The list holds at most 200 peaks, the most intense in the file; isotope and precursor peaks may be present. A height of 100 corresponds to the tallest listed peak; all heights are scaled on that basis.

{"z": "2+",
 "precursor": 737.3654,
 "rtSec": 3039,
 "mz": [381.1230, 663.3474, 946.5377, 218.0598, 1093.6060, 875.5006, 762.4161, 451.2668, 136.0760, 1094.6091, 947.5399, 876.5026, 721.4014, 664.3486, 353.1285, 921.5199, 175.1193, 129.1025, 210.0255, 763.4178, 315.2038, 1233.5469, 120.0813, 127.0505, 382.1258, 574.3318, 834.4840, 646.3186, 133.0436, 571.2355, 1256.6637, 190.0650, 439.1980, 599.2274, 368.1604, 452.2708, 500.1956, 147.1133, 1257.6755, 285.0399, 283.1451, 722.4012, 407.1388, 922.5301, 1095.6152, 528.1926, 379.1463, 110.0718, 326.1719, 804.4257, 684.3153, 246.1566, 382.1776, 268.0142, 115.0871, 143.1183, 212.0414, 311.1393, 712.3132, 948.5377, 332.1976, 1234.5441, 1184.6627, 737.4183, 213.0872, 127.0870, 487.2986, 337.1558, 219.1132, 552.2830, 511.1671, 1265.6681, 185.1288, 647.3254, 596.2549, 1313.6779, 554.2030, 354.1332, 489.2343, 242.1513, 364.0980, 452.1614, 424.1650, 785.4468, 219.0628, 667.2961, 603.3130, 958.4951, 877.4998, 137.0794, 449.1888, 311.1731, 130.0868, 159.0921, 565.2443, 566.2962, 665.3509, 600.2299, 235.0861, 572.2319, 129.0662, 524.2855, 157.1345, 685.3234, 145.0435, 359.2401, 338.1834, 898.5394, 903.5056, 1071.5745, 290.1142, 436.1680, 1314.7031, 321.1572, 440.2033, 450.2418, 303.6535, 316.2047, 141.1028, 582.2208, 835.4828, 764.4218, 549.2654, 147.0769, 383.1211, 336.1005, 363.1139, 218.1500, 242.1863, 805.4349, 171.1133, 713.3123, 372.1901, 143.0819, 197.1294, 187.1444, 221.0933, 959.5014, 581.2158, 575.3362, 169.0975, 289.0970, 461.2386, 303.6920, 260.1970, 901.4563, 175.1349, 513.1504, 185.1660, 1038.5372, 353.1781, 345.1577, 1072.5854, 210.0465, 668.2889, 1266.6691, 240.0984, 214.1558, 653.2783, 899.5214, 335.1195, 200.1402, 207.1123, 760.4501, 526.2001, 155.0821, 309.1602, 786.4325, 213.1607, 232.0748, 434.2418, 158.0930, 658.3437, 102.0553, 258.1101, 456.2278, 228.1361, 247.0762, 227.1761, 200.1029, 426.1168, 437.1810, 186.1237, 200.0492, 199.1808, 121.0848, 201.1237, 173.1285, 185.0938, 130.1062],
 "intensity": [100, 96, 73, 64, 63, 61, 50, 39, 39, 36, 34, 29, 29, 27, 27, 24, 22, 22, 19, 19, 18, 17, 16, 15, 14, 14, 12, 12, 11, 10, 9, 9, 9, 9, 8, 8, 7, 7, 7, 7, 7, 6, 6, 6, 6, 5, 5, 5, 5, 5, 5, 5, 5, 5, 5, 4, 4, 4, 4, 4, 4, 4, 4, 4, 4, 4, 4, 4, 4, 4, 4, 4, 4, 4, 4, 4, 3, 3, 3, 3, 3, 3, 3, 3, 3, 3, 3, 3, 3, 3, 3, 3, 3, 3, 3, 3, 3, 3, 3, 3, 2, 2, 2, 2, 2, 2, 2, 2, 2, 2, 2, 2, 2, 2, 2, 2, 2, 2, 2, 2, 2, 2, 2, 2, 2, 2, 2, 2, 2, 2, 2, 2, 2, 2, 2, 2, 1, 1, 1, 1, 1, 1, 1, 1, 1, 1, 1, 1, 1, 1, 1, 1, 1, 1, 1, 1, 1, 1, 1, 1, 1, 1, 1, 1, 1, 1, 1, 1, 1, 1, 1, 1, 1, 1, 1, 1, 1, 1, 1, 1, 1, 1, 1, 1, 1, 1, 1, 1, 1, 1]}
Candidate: C[+57.0215]GYFALVPDLYR
Probability: 0.99
Competing matches: none
Modifications: carbamidomethylation on C1 | Chemical formula: C69H100N16O18S | Error: +2.7 ppm | Matched intensity: 70% | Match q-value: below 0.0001 | Order taken from the database: C1-G2
Assigned peaks:
y1 175.1193
y2 338.1834
y3 451.2668
y4 566.2962
y5 663.3474
y6 762.4161
y7 875.5006
y8 946.5377
y9 1093.6060
y10 1256.6637
b2 218.0598
b3 381.1230
b4 528.1926
b5 599.2274
b6 712.3132
y1-NH3 158.0930
y2-NH3 321.1572
y3-NH3 434.2418
y4-NH3 549.2654
y5-NH3 646.3186
b2-H2O 200.0492
b3-H2O 363.1139
b5-H2O 581.2158
a1 133.0436
a2 190.0650
a3 353.1285
a4 500.1956
a5 571.2355
a6 684.3153
int. AL-CO 157.1345
int. PD-CO 185.0938
int. AL 185.1288
int. LV-CO 185.1660
int. VP 197.1294
int. PD 213.0872
int. LV 213.1607
int. FA 219.1132
int. GY 221.0933
int. YF-CO 283.1451
int. YF 311.1393
int. PDL 326.1719
int. FAL 332.1976
int. GYF 368.1604
int. YFA 382.1776
int. GYFA 439.1980
int. PDLY 489.2343
Imm-F 120.0813
Imm-Y 136.0760
Imm-F isotope 121.0848
Imm-Y isotope 137.0794
b2 isotope 219.0628
a3 isotope 354.1332
b3 isotope 382.1258
int. GYFA isotope 440.2033
y3 isotope 452.2708
b5 isotope 600.2299
y5-NH3 isotope 647.3254
y5 isotope 664.3486
y5 2nd isotope 665.3509
a6 isotope 685.3234
b6 isotope 713.3123
y6 isotope 763.4178
y6 2nd isotope 764.4218
y7 isotope 876.5026
y7 2nd isotope 877.4998
y8 isotope 947.5399
y8 2nd isotope 948.5377
y9 isotope 1094.6091
y9 2nd isotope 1095.6152
y10 isotope 1257.6755

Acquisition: Sample organism: Burkholderia sp. H5.7(2011). Experimental condition: strain: SRS-46; genome: SAMN08567954; material: cells; treatment: untreated (no uranium); dose: 0 µM uranium; time: 1 day; medium: 4 M medium with 0.04% yeast extract. Digestion of the proteins employed trypsin. Acquired on Q Exactive.